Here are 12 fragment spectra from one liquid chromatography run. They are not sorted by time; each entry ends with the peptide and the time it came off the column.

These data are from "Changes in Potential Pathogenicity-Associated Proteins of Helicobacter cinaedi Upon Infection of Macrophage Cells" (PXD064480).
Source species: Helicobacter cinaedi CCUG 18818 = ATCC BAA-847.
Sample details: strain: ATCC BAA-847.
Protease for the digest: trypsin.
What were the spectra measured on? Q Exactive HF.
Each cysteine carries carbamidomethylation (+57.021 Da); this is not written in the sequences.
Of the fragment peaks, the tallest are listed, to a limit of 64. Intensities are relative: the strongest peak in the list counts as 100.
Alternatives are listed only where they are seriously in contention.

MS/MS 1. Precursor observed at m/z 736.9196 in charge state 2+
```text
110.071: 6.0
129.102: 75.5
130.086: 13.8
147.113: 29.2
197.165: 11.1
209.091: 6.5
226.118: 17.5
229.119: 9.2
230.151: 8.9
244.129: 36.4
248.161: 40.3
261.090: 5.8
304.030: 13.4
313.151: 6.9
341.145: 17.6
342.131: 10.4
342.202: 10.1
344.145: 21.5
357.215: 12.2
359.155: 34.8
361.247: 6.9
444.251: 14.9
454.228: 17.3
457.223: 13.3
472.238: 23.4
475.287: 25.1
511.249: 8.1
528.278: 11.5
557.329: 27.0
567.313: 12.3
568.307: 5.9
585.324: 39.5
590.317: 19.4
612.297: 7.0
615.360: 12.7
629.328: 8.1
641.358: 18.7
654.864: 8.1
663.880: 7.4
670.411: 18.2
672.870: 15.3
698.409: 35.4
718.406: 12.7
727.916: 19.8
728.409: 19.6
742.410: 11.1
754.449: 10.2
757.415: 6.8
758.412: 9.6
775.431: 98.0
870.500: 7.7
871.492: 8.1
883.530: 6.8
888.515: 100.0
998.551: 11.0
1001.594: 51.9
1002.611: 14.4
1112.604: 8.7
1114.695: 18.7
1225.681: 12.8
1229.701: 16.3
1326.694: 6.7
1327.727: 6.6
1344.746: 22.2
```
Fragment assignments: 129.102 [y_1-H2O]; 130.086 [y_1-NH3]; 147.113 [y_1]; 226.118 [b_2-H2O]; 229.119 [int DL]; 230.151 [y_2-H2O]; 244.129 [b_2]; 248.161 [y_2]; 341.145 [b_3-H2O]; 342.131 [b_3-NH3]; 342.202 [int DLL]; 344.145 [int DDL]; 359.155 [b_3]; 361.247 [y_3]; 454.228 [b_4-H2O]; 472.238 [b_4]; 475.287 [y_4]; 557.329 [a_5]; 567.313 [b_5-H2O]; 568.307 [b_5-NH3]; 585.324 [b_5]; 590.317 [y_5]; 615.360 [y_11++]; 654.864 [b_12-H2O++]; 663.880 [b_12++]; 670.411 [a_6]; 672.870 [y_12++]; 698.409 [b_6]; 718.406 [y_6]; 727.916 [p-H2O++]; 728.409 [p-NH3++]; 757.415 [y_7-H2O]; 758.412 [y_7-NH3]; 775.431 [y_7]; 870.500 [y_8-H2O]; 871.492 [y_8-NH3]; 883.530 [b_8]; 888.515 [y_8]; 998.551 [b_9]; 1001.594 [y_9]; 1112.604 [b_10]; 1114.695 [y_10]; 1225.681 [b_11]; 1229.701 [y_11]; 1327.727 [y_12-NH3]; 1344.746 [y_12]
Match: KDDLLLGKDNLTK
How sure: firm
Other possibilities: none
Retention time: 54.2 min

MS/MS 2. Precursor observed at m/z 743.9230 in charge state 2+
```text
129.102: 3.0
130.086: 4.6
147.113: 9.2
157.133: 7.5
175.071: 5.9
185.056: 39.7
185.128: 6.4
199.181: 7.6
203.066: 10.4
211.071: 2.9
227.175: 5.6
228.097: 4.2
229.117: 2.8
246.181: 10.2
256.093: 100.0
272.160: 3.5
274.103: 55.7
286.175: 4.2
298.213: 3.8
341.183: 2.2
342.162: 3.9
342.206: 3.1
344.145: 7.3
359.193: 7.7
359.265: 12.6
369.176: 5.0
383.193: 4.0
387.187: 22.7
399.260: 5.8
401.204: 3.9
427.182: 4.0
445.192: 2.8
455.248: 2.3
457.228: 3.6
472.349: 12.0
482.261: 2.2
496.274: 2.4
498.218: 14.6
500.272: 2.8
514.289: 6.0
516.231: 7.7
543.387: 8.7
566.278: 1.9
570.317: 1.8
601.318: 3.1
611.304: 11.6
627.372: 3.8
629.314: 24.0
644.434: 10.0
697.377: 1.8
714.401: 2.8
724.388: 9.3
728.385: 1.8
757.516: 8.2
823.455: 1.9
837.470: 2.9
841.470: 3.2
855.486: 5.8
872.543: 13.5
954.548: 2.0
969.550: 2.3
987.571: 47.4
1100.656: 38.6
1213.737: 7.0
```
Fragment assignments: 129.102 [y_1-H2O]; 130.086 [y_1-NH3]; 147.113 [y_1]; 157.133 [int AL-CO]; 175.071 [a_2]; 185.056 [b_2-H2O]; 185.128 [int AL]; 199.181 [int LL-CO]; 203.066 [b_2]; 227.175 [int LL]; 229.117 [int LD]; 246.181 [y_2]; 256.093 [b_3-H2O]; 272.160 [int SAL]; 274.103 [b_3]; 286.175 [int LTA]; 298.213 [int ALL]; 344.145 [int LDD]; 359.193 [a_4]; 359.265 [y_3]; 369.176 [b_4-H2O]; 387.187 [b_4]; 399.260 [int LTAL]; 401.204 [int DLTA]; 445.192 [int DDLT]; 457.228 [int LLDD]; 472.349 [y_4]; 482.261 [b_5-H2O]; 500.272 [b_5]; 543.387 [y_5]; 644.434 [y_6]; 757.516 [y_7]; 872.543 [y_8]; 987.571 [y_9]; 1100.656 [y_10]; 1213.737 [y_11]
Match: DSALLDDLTALLVK
How sure: firm
Other possibilities: none
Retention time: 128.3 min

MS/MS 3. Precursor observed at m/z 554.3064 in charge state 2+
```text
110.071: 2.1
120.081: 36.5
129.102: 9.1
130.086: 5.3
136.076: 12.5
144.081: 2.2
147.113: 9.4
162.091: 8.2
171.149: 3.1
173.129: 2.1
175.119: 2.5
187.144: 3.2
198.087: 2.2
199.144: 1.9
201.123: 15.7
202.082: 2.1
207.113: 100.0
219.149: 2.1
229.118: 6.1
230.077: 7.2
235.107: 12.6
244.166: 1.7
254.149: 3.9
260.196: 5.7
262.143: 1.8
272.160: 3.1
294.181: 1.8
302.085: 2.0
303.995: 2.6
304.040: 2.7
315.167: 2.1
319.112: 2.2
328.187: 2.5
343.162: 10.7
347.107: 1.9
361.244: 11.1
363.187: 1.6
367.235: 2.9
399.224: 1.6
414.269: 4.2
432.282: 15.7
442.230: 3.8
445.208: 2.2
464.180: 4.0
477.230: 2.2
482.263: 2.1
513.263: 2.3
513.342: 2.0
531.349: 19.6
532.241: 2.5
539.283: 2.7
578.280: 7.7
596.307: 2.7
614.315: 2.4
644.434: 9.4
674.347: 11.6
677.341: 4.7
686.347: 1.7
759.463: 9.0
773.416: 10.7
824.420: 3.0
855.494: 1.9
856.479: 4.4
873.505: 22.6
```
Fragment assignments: 120.081 [immonium F]; 129.102 [y_1-H2O]; 130.086 [y_1-NH3]; 147.113 [y_1]; 201.123 [int DI-CO]; 202.082 [int ND-CO]; 207.113 [a_2]; 229.118 [int DI]; 230.077 [int ND]; 235.107 [b_2]; 254.149 [int VAT-H2O]; 260.196 [y_2]; 272.160 [int VAT]; 328.187 [int DIV]; 343.162 [int NDI]; 361.244 [y_3]; 399.224 [int DIVA]; 414.269 [y_4-H2O]; 432.282 [y_4]; 442.230 [int NDIV]; 464.180 [b_4]; 513.342 [y_5-H2O]; 531.349 [y_5]; 644.434 [y_6]; 759.463 [y_7]; 855.494 [y_8-H2O]; 856.479 [y_8-NH3]; 873.505 [y_8]
Match: SFNDIVATLK
How sure: firm
Other possibilities: none
Retention time: 96.1 min

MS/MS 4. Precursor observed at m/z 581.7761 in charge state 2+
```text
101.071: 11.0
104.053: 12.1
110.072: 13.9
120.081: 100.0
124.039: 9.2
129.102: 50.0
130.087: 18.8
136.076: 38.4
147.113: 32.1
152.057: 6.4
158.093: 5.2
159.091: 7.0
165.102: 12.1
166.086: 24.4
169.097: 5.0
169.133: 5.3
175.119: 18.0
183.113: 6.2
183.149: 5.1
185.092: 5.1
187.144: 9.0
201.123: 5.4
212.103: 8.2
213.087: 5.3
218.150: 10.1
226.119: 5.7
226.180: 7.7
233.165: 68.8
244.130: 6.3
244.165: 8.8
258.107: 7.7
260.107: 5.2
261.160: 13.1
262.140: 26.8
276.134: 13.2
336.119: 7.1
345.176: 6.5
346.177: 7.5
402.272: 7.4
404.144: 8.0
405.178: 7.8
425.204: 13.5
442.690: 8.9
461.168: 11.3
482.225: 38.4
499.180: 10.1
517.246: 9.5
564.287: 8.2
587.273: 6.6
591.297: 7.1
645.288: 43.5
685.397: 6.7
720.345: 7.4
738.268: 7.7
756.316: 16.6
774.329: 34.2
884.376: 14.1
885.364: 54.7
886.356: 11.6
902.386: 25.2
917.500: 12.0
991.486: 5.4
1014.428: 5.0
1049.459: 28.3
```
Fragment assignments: 101.071 [immonium Q]; 120.081 [immonium F]; 129.102 [y_1-H2O]; 130.087 [y_1-NH3]; 136.076 [immonium Y]; 147.113 [y_1]; 233.165 [a_2]; 244.130 [y_2-H2O]; 258.107 [int QE]; 261.160 [b_2]; 262.140 [y_2]; 276.134 [int FQ]; 336.119 [int GYD]; 405.178 [int FQE]; 425.204 [y_3]; 442.690 [y_7-H2O++]; 482.225 [y_4]; 499.180 [int YGYD]; 645.288 [y_5]; 756.316 [y_6-H2O]; 774.329 [y_6]; 884.376 [b_7-NH3]; 885.364 [y_7-NH3]; 902.386 [y_7]; 1049.459 [y_8]
Match: IFQEYGYDK
How sure: firm
Other possibilities: none
Retention time: 59.5 min

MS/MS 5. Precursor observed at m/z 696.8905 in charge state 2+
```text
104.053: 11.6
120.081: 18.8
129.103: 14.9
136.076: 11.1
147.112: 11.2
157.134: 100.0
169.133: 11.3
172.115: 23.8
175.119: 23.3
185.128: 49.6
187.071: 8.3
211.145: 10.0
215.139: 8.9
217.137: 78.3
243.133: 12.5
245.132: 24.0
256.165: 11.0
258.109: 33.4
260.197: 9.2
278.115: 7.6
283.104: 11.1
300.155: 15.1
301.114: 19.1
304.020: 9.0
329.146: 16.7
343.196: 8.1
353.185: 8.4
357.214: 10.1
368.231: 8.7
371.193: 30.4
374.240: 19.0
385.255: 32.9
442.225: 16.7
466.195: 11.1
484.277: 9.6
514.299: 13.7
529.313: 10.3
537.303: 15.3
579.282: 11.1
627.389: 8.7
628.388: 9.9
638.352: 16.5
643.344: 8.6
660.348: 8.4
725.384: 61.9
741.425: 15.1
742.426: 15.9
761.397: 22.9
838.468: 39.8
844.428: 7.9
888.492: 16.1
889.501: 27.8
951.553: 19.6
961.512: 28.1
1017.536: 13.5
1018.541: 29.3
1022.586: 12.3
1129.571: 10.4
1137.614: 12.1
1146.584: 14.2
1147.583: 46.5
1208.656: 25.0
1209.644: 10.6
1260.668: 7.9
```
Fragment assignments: 129.103 [y_1-H2O]; 136.076 [immonium Y]; 147.112 [y_1]; 157.134 [a_2]; 185.128 [b_2]; 256.165 [b_3]; 258.109 [int ADA]; 260.197 [y_2]; 300.155 [int IAD]; 343.196 [a_4]; 353.185 [b_4-H2O]; 357.214 [y_3-NH3]; 371.193 [b_4]; 374.240 [y_3]; 442.225 [b_5]; 466.195 [int STYN]; 537.303 [y_4]; 638.352 [y_5]; 725.384 [y_6]; 838.468 [y_7]; 951.553 [y_8]; 1022.586 [y_9]; 1137.614 [y_10]; 1208.656 [y_11]
Match: AIADALISTYNLK
How sure: firm
Other possibilities: none
Probably co-isolated: MLEEFNIEPIR [z=2] - 175.119 [y_1]; 245.132 [b_2]; 385.255 [y_3]; 514.299 [y_4]; 741.425 [y_6]; 888.492 [y_7]; 1017.536 [y_8]; 1146.584 [y_9]
Retention time: 106.1 min

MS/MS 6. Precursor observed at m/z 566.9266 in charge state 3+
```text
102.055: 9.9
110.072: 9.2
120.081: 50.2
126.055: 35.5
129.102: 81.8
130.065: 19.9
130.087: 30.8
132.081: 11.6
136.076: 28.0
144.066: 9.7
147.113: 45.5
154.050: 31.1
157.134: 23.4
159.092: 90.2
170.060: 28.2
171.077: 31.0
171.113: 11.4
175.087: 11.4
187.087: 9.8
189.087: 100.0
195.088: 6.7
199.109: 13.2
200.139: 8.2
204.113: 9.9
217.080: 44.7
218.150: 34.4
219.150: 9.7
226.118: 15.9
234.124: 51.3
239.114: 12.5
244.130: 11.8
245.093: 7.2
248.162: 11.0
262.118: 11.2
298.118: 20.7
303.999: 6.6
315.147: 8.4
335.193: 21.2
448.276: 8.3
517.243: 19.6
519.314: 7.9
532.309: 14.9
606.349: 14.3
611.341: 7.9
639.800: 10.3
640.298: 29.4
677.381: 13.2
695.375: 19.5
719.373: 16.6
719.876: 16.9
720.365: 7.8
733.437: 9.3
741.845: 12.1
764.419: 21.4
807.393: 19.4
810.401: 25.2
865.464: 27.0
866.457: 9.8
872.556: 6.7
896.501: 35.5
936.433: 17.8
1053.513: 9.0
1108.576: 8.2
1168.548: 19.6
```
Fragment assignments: 102.055 [immonium E]; 129.102 [y_1-H2O]; 130.087 [y_1-NH3]; 136.076 [immonium Y]; 147.113 [y_1]; 159.092 [immonium W]; 189.087 [a_2]; 200.139 [y_2-H2O]; 217.080 [b_2]; 218.150 [y_2]; 532.309 [y_5]; 639.800 [y_11-H2O++]; 640.298 [y_11-NH3++]; 695.375 [y_6]; 741.845 [y_12++]; 810.401 [y_7]; 1053.513 [y_9]; 1168.548 [y_10]
Match: SEWQDDKDYSNLAK
How sure: firm
Other possibilities: none
Retention time: 57.2 min

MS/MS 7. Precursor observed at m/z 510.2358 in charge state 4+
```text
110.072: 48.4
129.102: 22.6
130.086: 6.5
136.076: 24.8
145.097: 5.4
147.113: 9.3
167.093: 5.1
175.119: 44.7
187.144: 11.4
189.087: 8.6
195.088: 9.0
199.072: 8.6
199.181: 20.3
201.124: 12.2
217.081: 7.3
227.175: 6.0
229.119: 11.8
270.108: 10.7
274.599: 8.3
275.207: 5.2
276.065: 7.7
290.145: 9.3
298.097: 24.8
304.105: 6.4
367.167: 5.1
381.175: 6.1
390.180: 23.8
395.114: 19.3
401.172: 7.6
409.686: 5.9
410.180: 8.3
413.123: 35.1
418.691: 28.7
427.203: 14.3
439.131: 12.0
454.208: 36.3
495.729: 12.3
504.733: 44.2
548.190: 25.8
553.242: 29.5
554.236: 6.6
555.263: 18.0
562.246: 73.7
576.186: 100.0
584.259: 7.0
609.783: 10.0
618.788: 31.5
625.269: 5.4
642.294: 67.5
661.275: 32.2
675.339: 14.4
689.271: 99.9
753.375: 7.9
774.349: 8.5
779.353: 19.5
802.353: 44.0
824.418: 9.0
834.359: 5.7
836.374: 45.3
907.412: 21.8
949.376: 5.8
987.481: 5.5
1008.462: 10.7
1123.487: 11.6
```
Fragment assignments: 110.072 [immonium H]; 136.076 [immonium Y]; 167.093 [int GH-CO]; 175.119 [y_1]; 189.087 [int DT-CO]; 195.088 [int GH]; 199.072 [int DT-H2O]; 199.181 [int IL-CO]; 201.124 [int ID-CO]; 217.081 [int DT]; 227.175 [int IL]; 229.119 [int ID]; 276.065 [int CD]; 290.145 [y_2]; 298.097 [b_2]; 381.175 [y_6-H2O++]; 390.180 [y_6++]; 395.114 [b_3-H2O]; 409.686 [y_7-H2O++]; 410.180 [y_3-NH3]; 413.123 [b_3]; 418.691 [y_7++]; 427.203 [y_3]; 439.131 [int CDY]; 454.208 [y_8++]; 495.729 [y_9-H2O++]; 504.733 [y_9++]; 548.190 [a_4]; 553.242 [y_10-H2O++]; 555.263 [y_4]; 562.246 [y_10++]; 576.186 [b_4]; 609.783 [y_11-H2O++]; 618.788 [y_11++]; 625.269 [y_5-NH3]; 642.294 [y_5]; 661.275 [a_5]; 689.271 [b_5]; 779.353 [y_6]; 802.353 [b_6]; 836.374 [y_7]; 907.412 [y_8]; 1008.462 [y_9]; 1123.487 [y_10]
Match: HCDYILIDTAGHSQHDR
How sure: firm
Other possibilities: none
Retention time: 49.4 min

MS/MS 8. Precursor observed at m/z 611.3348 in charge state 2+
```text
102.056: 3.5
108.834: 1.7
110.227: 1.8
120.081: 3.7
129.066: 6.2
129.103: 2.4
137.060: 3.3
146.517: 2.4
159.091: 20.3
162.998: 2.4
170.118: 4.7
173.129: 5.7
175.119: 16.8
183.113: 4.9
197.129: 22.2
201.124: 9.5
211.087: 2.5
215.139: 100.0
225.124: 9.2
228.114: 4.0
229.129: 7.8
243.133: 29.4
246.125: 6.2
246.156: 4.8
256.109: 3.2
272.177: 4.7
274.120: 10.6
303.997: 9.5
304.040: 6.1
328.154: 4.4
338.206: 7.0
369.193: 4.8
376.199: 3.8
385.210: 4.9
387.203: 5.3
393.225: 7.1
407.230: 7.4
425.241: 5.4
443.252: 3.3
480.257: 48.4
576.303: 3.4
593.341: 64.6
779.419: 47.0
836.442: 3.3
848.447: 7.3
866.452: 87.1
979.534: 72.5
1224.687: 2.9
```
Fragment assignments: 102.056 [a_1]; 120.081 [immonium F]; 159.091 [immonium W]; 173.129 [int LS-CO]; 175.119 [y_1]; 183.113 [int LS-H2O]; 201.124 [int LS]; 215.139 [a_2]; 225.124 [b_2-H2O]; 229.129 [y_2-NH3]; 243.133 [b_2]; 246.125 [int SW-CO]; 246.156 [y_2]; 256.109 [int SW-H2O]; 274.120 [int SW]; 338.206 [b_3-H2O]; 369.193 [int LSW-H2O]; 376.199 [y_3-NH3]; 387.203 [int LSW]; 393.225 [y_3]; 425.241 [b_4-H2O]; 443.252 [b_4]; 480.257 [y_4]; 593.341 [y_5]; 779.419 [y_6]; 848.447 [y_7-H2O]; 866.452 [y_7]; 979.534 [y_8]
Match: EILSWLSFAR
How sure: firm
Other possibilities: none
Retention time: 119.0 min

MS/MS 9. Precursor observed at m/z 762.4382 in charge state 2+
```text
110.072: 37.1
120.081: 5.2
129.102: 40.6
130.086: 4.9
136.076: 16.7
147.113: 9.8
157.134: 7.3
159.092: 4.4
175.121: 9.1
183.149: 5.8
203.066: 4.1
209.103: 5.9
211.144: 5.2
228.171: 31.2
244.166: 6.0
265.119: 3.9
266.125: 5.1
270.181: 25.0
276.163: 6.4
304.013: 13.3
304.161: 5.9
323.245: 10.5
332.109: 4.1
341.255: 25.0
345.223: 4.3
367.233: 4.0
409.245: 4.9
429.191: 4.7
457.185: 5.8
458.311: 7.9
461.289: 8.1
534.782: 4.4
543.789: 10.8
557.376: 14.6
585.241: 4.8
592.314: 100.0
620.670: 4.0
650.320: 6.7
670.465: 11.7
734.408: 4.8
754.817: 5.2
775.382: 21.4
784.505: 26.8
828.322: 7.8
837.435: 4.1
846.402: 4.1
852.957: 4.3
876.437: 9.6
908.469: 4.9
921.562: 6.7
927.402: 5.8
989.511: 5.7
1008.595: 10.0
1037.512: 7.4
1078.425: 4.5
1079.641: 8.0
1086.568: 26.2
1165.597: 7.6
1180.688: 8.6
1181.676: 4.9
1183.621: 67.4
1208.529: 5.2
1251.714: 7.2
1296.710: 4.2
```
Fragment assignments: 129.102 [y_1-H2O]; 130.086 [y_1-NH3]; 147.113 [y_1]; 211.144 [b_2-NH3]; 228.171 [b_2]; 323.245 [b_3-H2O]; 341.255 [b_3]; 409.245 [int PPLT]; 534.782 [y_10-H2O++]; 543.789 [y_10++]; 592.314 [y_11++]; 775.382 [y_7]; 876.437 [y_8]; 989.511 [y_9]; 1086.568 [y_10]; 1183.621 [y_11]; 1296.710 [y_12]
Match: VKIPPLTPTTEAEK
How sure: firm
Other possibilities: none
Retention time: 64.8 min

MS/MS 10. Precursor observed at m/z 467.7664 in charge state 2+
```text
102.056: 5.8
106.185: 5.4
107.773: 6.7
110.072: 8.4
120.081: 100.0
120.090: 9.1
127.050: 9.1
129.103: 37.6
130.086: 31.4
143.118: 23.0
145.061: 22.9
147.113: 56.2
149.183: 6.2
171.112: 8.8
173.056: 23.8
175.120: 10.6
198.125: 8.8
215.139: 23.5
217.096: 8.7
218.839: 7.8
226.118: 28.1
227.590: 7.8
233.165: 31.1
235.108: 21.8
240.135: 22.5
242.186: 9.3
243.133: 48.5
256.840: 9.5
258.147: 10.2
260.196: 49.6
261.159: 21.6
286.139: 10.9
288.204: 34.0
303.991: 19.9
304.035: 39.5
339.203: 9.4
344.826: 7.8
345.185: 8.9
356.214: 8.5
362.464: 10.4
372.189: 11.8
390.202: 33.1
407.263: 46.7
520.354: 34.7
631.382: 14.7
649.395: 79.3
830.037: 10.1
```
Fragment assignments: 102.056 [immonium E]; 120.081 [immonium F]; 129.103 [y_1-H2O]; 130.086 [y_1-NH3]; 143.118 [int GL-CO]; 145.061 [a_2]; 147.113 [y_1]; 171.112 [int GL]; 173.056 [b_2]; 215.139 [int LE-CO]; 233.165 [int IF-CO]; 242.186 [y_2-H2O]; 243.133 [int LE]; 258.147 [a_3]; 260.196 [y_2]; 261.159 [int IF]; 286.139 [b_3]; 372.189 [int EIF-H2O]; 390.202 [int EIF]; 407.263 [y_3]; 520.354 [y_4]; 631.382 [y_5-H2O]; 649.395 [y_5]
Match: DGLEIFIK
How sure: firm
Other possibilities: none
Retention time: 106.1 min

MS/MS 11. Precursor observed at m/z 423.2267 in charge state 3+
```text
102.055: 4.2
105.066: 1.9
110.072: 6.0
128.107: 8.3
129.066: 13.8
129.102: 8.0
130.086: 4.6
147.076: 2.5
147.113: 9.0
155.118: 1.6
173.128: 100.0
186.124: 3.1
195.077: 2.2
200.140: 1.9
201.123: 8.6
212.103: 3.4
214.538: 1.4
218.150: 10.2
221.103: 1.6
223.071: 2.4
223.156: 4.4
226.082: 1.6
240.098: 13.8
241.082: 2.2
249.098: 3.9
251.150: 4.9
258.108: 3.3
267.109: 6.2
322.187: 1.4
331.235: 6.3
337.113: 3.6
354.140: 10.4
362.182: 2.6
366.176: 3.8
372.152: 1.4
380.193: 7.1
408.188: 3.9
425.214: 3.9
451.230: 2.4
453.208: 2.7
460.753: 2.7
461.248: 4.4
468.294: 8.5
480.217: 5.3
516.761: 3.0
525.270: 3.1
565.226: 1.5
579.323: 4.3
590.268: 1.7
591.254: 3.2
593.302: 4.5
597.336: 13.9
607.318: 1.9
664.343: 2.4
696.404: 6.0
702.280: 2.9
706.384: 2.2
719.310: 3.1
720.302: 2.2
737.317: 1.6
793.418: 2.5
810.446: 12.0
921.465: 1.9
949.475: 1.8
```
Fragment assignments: 102.055 [immonium E]; 110.072 [immonium H]; 129.102 [y_1-H2O]; 130.086 [y_1-NH3]; 147.113 [y_1]; 173.128 [a_2]; 200.140 [y_2-H2O]; 201.123 [b_2]; 218.150 [y_2]; 223.156 [int HI-CO]; 240.098 [int EQ-H2O]; 249.098 [int EH-H2O]; 251.150 [int HI]; 258.108 [int EQ]; 267.109 [int EH]; 322.187 [int HIA]; 331.235 [y_3]; 354.140 [int EQN-H2O]; 362.182 [int EHI-H2O]; 366.176 [int VEH]; 372.152 [int EQN]; 380.193 [int EHI]; 451.230 [int EHIA]; 460.753 [y_8-H2O++]; 461.248 [y_8-NH3++]; 468.294 [y_4]; 480.217 [int NVEH]; 516.761 [b_9-H2O++]; 525.270 [y_9-H2O++]; 579.323 [y_5-H2O]; 597.336 [y_5]; 696.404 [y_6]; 793.418 [y_7-NH3]; 810.446 [y_7]
Match: SIEQNVEHIAK
How sure: firm
Other possibilities: none
Retention time: 49.3 min

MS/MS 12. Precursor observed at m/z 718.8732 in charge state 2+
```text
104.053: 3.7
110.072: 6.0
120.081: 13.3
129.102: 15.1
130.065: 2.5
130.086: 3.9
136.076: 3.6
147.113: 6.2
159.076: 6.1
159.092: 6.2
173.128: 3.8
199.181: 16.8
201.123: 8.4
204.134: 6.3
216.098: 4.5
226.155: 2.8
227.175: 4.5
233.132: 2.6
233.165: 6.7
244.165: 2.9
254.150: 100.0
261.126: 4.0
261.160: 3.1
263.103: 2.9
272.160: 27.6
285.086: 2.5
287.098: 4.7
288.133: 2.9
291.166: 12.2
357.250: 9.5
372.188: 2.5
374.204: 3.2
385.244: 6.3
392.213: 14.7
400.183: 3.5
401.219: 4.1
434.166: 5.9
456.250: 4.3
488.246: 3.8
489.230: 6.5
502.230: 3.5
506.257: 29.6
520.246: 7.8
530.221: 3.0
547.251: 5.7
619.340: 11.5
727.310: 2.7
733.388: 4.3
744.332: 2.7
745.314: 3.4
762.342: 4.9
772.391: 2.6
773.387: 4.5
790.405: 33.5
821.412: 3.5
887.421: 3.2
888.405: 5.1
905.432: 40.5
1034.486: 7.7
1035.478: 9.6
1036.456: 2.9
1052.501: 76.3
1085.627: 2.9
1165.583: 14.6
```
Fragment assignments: 120.081 [immonium F]; 129.102 [y_1-H2O]; 130.086 [y_1-NH3]; 147.113 [y_1]; 159.076 [b_2]; 173.128 [int SL-CO]; 199.181 [int LI-CO]; 201.123 [int SL]; 204.134 [y_2]; 216.098 [int NT]; 227.175 [int LI]; 233.165 [int IF-CO]; 244.165 [a_3]; 254.150 [b_3-H2O]; 261.160 [int IF]; 263.103 [int FD]; 272.160 [b_3]; 287.098 [int DGN]; 291.166 [y_3]; 357.250 [a_4]; 374.204 [y_4-H2O]; 385.244 [b_4]; 392.213 [y_4]; 400.183 [int DGNI]; 434.166 [int FDGN]; 488.246 [y_5-H2O]; 489.230 [y_5-NH3]; 506.257 [y_5]; 619.340 [y_6]; 733.388 [y_7]; 772.391 [y_8-H2O]; 790.405 [y_8]; 887.421 [y_9-H2O]; 888.405 [y_9-NH3]; 905.432 [y_9]; 1034.486 [y_10-H2O]; 1035.478 [y_10-NH3]; 1052.501 [y_10]; 1165.583 [y_11]
Match: ASLIFDGNINTSGK
How sure: firm
Other possibilities: none
Retention time: 84.7 min